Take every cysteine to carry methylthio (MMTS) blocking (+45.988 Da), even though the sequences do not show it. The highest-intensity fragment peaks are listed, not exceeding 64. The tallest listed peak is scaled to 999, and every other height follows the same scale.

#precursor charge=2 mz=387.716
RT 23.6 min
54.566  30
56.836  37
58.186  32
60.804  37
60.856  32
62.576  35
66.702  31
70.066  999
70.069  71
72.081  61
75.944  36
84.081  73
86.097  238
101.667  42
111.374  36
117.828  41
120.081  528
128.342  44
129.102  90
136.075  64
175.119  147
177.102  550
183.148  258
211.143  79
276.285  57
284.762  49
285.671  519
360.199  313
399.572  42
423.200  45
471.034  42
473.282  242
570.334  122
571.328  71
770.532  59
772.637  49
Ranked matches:
1. GFPLGQR: fairly high, 95%
Modified residues: none | Molecular formula: C35H55N11O9 | Monoisotopic mass: 773.4184 Da | Intensity explained: 77% | Cleavages seen: 4 of 6 | Protein match: Endocuticle structural glycoprotein SgAbd-2-like (LOC103514153, A0A1S3DGD9) | Species: Diaphorina citri | Precursor neutral mass: 773.417 Da | Residues whose order the peaks leave open: G1-F2, G5-Q6
Explained peaks:
y1+ 175.12
y3+ 360.20
y4+ 473.28
y5+ 570.33
y5++ 285.67
a2+ 177.10
int PL-CO 183.15
int PL 211.14
immonium P 70.07
immonium L/I 86.10
immonium F 120.08

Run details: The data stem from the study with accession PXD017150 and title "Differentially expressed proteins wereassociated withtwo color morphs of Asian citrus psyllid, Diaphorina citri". Sample species: Diaphorina citri. Protease for the digest: trypsin. Mass spectrometer used: Q Exactive.